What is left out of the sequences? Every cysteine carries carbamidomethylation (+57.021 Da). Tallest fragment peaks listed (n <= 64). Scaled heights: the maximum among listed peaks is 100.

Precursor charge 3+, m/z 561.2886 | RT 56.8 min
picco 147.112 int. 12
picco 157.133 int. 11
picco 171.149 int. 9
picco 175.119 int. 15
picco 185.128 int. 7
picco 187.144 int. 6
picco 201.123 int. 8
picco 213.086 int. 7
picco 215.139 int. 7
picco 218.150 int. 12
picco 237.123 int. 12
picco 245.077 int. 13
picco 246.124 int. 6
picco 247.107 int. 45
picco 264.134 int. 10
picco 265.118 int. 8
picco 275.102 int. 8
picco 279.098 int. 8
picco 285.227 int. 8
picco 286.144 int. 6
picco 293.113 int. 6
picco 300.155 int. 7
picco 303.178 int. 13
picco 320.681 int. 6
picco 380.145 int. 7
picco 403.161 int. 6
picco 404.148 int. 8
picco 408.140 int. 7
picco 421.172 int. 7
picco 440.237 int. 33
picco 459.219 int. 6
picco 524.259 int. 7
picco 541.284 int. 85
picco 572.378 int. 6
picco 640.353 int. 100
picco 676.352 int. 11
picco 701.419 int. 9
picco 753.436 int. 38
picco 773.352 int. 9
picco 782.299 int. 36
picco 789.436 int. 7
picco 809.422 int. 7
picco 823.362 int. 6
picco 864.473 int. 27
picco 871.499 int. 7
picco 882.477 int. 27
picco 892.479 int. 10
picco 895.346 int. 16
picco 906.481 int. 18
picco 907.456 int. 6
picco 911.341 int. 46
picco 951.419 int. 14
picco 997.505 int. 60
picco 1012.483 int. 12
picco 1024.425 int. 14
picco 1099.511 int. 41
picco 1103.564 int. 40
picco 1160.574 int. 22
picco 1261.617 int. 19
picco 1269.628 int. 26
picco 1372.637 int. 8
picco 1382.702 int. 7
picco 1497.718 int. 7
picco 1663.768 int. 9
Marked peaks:
  175.119 y1+ +R
  1012.483 y8+
  1099.511 y9+ +S
  1269.628 y11+ +GI
  1382.702 y12+ +L
  1497.718 y13+ +D
  185.128 b2+ +IA
  300.155 b3+ +D
  157.133 a2+
First choice: IADLGISSQNHEIER
Assignment confidence: very likely
Other possibilities: n/a
Monoisotopic mass: 1680.8431 Da
Matched intensity: 12%
Protein match: Peptidase M13 C-terminal domain-containing protein (g.26127, A0A1B6EU82)
Residues: 10-24
Observed mass: 1680.844 Da
Order not shown by the fragments: I1-A2, G5-I6, S8-E14
Apparently also in the isolation window: QYETYDEIVTHQR (3+), giving y2+ 303.178, b3+ 421.172, y3+ 440.237, y4+ 541.284, y5+ 640.353, y6+ 753.436, y7+ 882.477, y8+ 997.505, y9+ 1160.574, y10+ 1261.617

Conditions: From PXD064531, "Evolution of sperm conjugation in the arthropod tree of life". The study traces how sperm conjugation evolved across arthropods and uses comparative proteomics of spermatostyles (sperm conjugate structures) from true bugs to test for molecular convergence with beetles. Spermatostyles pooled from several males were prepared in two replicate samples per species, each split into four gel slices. Sample conditions: organism: Cuerna striata; material: spermatostyles (pooled from several males); extract: SDS-PAGE gel slice, in-gel tryptic digest; fraction: gel slice 2. Proteins were proteolysed with trypsin. MS used: Orbitrap Fusion Lumos.